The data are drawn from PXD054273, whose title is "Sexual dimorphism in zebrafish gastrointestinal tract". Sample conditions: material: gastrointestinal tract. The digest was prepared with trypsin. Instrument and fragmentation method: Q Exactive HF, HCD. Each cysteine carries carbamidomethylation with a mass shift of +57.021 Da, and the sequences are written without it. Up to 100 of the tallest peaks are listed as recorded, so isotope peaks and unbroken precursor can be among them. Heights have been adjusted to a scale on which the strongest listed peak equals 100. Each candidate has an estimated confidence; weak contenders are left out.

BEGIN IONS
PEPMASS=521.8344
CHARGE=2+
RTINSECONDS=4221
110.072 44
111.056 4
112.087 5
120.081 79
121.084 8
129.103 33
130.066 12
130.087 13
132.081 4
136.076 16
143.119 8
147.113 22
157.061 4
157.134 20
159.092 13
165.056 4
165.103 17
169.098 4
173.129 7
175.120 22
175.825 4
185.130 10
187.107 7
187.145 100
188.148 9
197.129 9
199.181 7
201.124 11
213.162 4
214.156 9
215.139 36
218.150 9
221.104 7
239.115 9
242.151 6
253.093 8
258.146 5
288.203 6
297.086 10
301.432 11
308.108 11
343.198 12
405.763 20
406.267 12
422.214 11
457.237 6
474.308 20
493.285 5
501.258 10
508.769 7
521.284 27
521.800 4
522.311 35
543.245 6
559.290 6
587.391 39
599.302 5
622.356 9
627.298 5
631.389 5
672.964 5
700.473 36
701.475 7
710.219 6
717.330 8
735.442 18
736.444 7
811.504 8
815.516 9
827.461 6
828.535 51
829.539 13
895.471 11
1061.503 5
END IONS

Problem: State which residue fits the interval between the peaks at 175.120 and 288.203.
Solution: Difference 113.083, in line with leucine or isoleucine (L/I) (residue mass 113.084).

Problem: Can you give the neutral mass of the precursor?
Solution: 1041.654 Da, the result of (m/z minus 1.00728) times 2.

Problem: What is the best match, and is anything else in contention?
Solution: TLQILSVIR (0.99)

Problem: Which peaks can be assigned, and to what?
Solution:
112.09 → Imm-R-NH3
175.12 → y1
187.15 → a2
188.15 → a2 M+1
197.13 → b2-H2O
215.14 → b2
288.20 → y2
343.20 → b3
405.76 → y7-H2O²⁺
406.27 → y7-H2O²⁺ M+1
474.31 → y4
587.39 → y5
700.47 → y6
701.48 → y6 M+1
811.50 → y7-NH3
828.54 → y7
829.54 → y7 M+1

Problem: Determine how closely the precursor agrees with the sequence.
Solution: The expected m/z is 521.8346, making the error -0.4 ppm.